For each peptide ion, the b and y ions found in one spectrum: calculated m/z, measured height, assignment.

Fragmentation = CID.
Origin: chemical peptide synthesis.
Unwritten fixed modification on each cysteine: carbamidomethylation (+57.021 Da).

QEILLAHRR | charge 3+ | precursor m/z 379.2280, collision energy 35
{166.114, 1} y_2++;{175.119, 14} y_1;{234.643, 10} y_3++;{258.108, 4} b_2;{270.162, 74} y_4++;
{326.704, 100} y_5++;{331.220, 4} y_2;{371.193, 4} b_3;{383.246, 62} y_6++;{403.232, 1} b_7++;
{439.788, 98} y_7++;{468.279, 7} y_3;{481.283, 8} b_8++;{484.277, 1} b_4;{504.309, 7} y_8++;
{539.316, 2} y_4;{652.400, 1} y_5;{668.398, 1} b_6;{805.457, 1} b_7

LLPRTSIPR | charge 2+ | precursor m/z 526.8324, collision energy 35
{175.119, 14} y_1;{227.175, 10} b_2;{236.648, 1} y_4++;{272.172, 21} y_2;{287.171, 1} y_5++;
{291.192, 1} b_5++;{324.228, 1} b_3;{334.708, 1} b_6++;{365.222, 2} y_6++;{385.256, 5} y_3;
{413.748, 100} y_7++;{439.777, 2} b_8++;{470.290, 14} y_8++;{472.288, 12} y_4;{480.329, 10} b_4;
{573.336, 41} y_5;{581.377, 3} b_5;{668.409, 12} b_6;{729.437, 2} y_6;{781.493, 67} b_7;
{826.489, 13} y_7;{878.546, 18} b_8;{939.573, 1} y_8

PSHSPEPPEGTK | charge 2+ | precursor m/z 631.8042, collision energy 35
{185.092, 1} b_2;{248.160, 1} y_2;{305.182, 7} y_3;{318.143, 1} b_6++;{322.151, 12} b_3;
{379.190, 2} y_7++;{409.183, 32} b_4;{415.196, 1} b_8++;{427.716, 1} y_8++;{434.225, 3} y_4;
{471.232, 1} y_9++;{506.236, 2} b_5;{539.762, 43} y_10++;{558.751, 6} b_11++;{583.278, 18} y_11++;
{628.330, 1} y_6;{635.278, 1} b_6;{732.331, 2} b_7;{757.373, 3} y_7;{829.384, 1} b_8;
{854.425, 100} y_8;{941.457, 41} y_9;{958.427, 7} b_9;{1015.448, 1} b_10;{1078.516, 3} y_10;
{1116.496, 5} b_11;{1165.548, 1} y_11

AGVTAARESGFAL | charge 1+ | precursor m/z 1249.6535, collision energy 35
{350.207, 1} y_3;{400.219, 3} b_5;{407.229, 1} y_4;{471.256, 7} b_6;{494.261, 3} y_5;
{623.304, 3} y_6;{627.357, 46} b_7;{756.400, 34} b_8;{779.405, 19} y_7;{843.432, 15} b_9;
{850.442, 22} y_8;{900.453, 14} b_10;{921.479, 32} y_9;{1022.527, 14} y_10;{1047.522, 41} b_11;
{1118.559, 100} b_12;{1121.595, 21} y_11;{1178.616, 7} y_12

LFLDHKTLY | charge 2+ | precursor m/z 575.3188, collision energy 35
{182.081, 58} y_1;{261.160, 19} b_2;{295.165, 39} y_2;{331.187, 9} y_5++;{374.244, 6} b_3;
{396.213, 3} y_3;{445.243, 20} y_7++;{484.782, 100} b_8++;{489.271, 8} b_4;{524.308, 9} y_4;
{626.330, 5} b_5;{661.367, 11} y_5;{754.425, 4} b_6;{776.394, 9} y_6;{855.472, 13} b_7;
{889.478, 13} y_7;{968.556, 53} b_8;{1036.546, 2} y_8

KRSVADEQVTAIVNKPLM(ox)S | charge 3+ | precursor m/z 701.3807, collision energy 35
{236.156, 1} b_4++;{253.085, 3} y_2;{285.203, 2} b_2;{296.162, 2} y_5++;{329.188, 3} b_6++;
{353.184, 1} y_6++;{366.169, 1} y_3;{372.235, 1} b_3;{457.738, 7} b_8++;{459.260, 3} y_8++;
{463.222, 17} y_4;{471.304, 4} b_4;{507.272, 22} b_9++;{542.341, 5} b_5;{545.302, 4} y_10++;
{557.796, 30} b_10++;{591.317, 14} y_5;{593.315, 42} b_11++;{649.857, 100} b_12++;{657.368, 27} b_6;
{705.360, 2} y_6;{723.387, 2} y_13++;{756.412, 20} b_14++;{786.410, 7} b_7;{804.428, 48} y_7;
{816.419, 2} y_15++;{820.460, 26} b_15++;{868.986, 3} b_16++;{909.469, 2} y_17++;{914.469, 4} b_8;
{917.512, 34} y_8;{925.528, 25} b_17++;{987.520, 4} y_18++;{988.550, 20} y_9;{999.046, 3} b_18++;
{1013.537, 9} b_9;{1089.597, 16} y_10;{1114.585, 2} b_10;{1185.622, 2} b_11;{1188.666, 1} y_11;
{1298.706, 1} b_12;{1316.724, 1} y_12;{1397.775, 1} b_13;{1445.767, 1} y_13;{1511.818, 1} b_14

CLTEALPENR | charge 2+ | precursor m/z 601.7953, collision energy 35
{175.119, 1} y_1;{274.122, 10} b_2;{289.162, 5} y_2;{350.193, 1} y_6++;{375.170, 9} b_3;
{418.204, 2} y_3;{465.238, 1} y_8++;{504.212, 10} b_4;{515.257, 100} y_4;{575.249, 15} b_5;
{628.341, 25} y_5;{688.333, 47} b_6;{699.378, 19} y_6;{785.386, 2} b_7;{828.421, 14} y_7;
{914.429, 4} b_8;{929.469, 32} y_8;{1028.472, 3} b_9

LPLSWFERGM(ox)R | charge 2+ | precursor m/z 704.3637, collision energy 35
{211.144, 7} b_2;{322.154, 3} y_2;{324.228, 13} b_3;{332.663, 3} y_5++;{379.176, 18} y_3;
{406.198, 1} y_6++;{411.260, 12} b_4;{499.237, 9} y_7++;{515.279, 3} b_8++;{535.277, 85} y_4;
{542.753, 32} y_8++;{543.790, 2} b_9++;{597.340, 14} b_5;{599.295, 38} y_9++;{617.308, 20} b_10++;
{647.822, 25} y_10++;{664.320, 91} y_5;{744.408, 7} b_6;{811.388, 11} y_6;{873.451, 100} b_7;
{997.467, 5} y_7;{1029.552, 27} b_8;{1084.499, 7} y_8;{1086.573, 9} b_9;{1197.583, 3} y_9;
{1233.609, 30} b_10

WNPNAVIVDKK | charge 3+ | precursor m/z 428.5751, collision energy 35
{138.108, 1} y_2++;{147.113, 2} y_1;{245.155, 2} y_4++;{275.208, 30} y_2;{301.130, 16} b_2;
{301.697, 12} y_5++;{351.231, 4} y_6++;{386.750, 1} y_7++;{390.235, 5} y_3;{398.182, 4} b_3;
{443.771, 2} y_8++;{489.303, 13} y_4;{492.298, 100} y_9++;{512.225, 2} b_4;{549.319, 21} y_10++;
{569.306, 17} b_10++;{583.262, 6} b_5;{602.387, 22} y_5;{682.331, 7} b_6;{701.456, 2} y_6;
{772.493, 1} y_7;{795.415, 2} b_7;{886.536, 1} y_8;{894.483, 1} b_8;{983.588, 1} y_9;
{1009.510, 1} b_9

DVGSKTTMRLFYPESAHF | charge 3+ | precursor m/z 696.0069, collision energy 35
{215.103, 4} b_2;{231.111, 1} y_4++;{244.129, 3} b_5++;{272.124, 4} b_3;{303.145, 21} y_2;
{344.158, 7} y_6++;{345.177, 2} b_7++;{359.156, 6} b_4;{374.182, 4} y_3;{425.690, 5} y_7++;
{461.214, 12} y_4;{487.251, 3} b_5;{488.748, 5} b_9++;{499.224, 2} y_8++;{545.290, 5} b_10++;
{555.766, 8} y_9++;{588.299, 10} b_6;{590.257, 5} y_5;{618.824, 26} b_11++;{633.817, 9} y_10++;
{687.310, 46} y_6;{689.346, 2} b_7;{699.337, 2} y_11++;{700.356, 10} b_12++;{748.882, 6} b_13++;
{749.861, 14} y_12++;{800.385, 73} y_13++;{813.403, 28} b_14++;{820.387, 8} b_8;{850.373, 17} y_7;
{856.919, 14} b_15++;{864.432, 31} y_14++;{892.438, 100} b_16++;{907.948, 17} y_15++;{936.459, 84} y_16++;
{960.967, 16} b_17++;{976.488, 3} b_9;{985.993, 1} y_17++;{997.441, 5} y_8;{1089.572, 2} b_10;
{1110.526, 4} y_9;{1236.641, 3} b_11;{1266.627, 1} y_10;{1397.667, 1} y_11;{1399.704, 5} b_12;
{1496.757, 1} b_13;{1498.715, 1} y_12;{1599.762, 1} y_13;{1625.799, 1} b_14;{1727.857, 1} y_14

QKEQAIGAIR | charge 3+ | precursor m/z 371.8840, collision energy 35
{129.084, 1} b_2++;{144.605, 1} y_2++;{175.119, 2} y_1;{180.124, 1} y_3++;{193.605, 1} b_3++;
{208.634, 3} y_4++;{257.161, 1} b_2;{257.635, 1} b_4++;{265.176, 12} y_5++;{288.203, 5} y_2;
{293.153, 5} b_5++;{300.695, 1} y_6++;{349.695, 20} b_6++;{359.240, 6} y_3;{378.206, 1} b_7++;
{386.203, 1} b_3;{416.262, 100} y_4;{429.246, 1} y_8++;{470.267, 1} b_9++;{493.293, 2} y_9++;
{514.262, 1} b_4;{529.346, 12} y_5;{585.299, 7} b_5;{600.383, 1} y_6;{698.383, 1} b_6;
{728.441, 1} y_7;{755.405, 1} b_7;{826.442, 1} b_8;{857.484, 1} y_8